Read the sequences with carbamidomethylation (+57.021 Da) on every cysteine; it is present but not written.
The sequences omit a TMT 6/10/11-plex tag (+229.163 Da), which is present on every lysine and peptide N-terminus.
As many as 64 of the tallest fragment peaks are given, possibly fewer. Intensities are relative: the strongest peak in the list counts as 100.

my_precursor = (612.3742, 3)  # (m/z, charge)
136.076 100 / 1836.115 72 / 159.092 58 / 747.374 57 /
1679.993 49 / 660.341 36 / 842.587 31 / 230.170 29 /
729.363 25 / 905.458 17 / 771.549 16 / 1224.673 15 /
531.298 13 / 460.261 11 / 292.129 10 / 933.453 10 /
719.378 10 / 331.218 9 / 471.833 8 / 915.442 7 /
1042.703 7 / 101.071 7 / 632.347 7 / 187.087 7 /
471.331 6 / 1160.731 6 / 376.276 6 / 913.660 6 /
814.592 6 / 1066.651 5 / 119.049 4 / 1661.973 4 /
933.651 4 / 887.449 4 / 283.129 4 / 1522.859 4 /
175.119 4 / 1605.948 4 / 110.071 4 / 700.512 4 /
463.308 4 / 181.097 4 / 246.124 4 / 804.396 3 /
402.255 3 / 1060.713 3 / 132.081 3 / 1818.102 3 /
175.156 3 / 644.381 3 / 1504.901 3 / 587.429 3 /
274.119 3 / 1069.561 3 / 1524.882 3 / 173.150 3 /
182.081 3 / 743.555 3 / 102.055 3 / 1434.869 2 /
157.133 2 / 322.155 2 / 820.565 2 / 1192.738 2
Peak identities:
| m/z | ion |
|---|---|
| 376.276 | y1 +K |
| 463.308 | y2 +S |
| 820.565 | y3 +K |
| 933.651 | y4 +I |
| 1504.901 | y9 |
| 331.218 | b1 +T |
| 402.255 | b2 +A |
| 644.381 | b4 +LE |
| 102.055 | immonium E |
| 230.170 | cleaved tag |
Candidate: TALEEEIKSK
Probability correct: 85%
Other candidates: something else - 15%
Chemical formula: C73[13C]12H146N15[15N]3O25
Monoisotopic mass: 1834.1020 Da
Precursor error: -0.7 ppm
Explained intensity: 9%
Backbone bonds with an ion: 7 of 9
Source protein: Ras GTPase-activating-like protein IQGAP2 (IQGAP2, Q13576)
Protein's organism: Homo sapiens
Residues the ladder does not order: L3-E4

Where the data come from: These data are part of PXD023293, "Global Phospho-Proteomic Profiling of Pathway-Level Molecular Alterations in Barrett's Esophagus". Sample from Homo sapiens. Pilot study mapping proteome and phosphoproteome changes in Barrett's esophagus lesions versus paired adjacent normal squamous tissue and biopsies from non-Barrett's patients. Two cohorts of ten biopsies each (discovery, deeply fractionated; validation, shallow) were TMT-multiplexed, with phosphopeptide enrichment. Sample conditions: material: esophageal biopsy; multiplexed: Barrett's esophagus, paired adjacent normal and non-Barrett's control biopsies. Peptides were produced with trypsin as the protease. The mass spectrometer was Q Exactive HF-X. Fragment m/z values are singly charged equivalents where a charge could be assigned, and as recorded otherwise.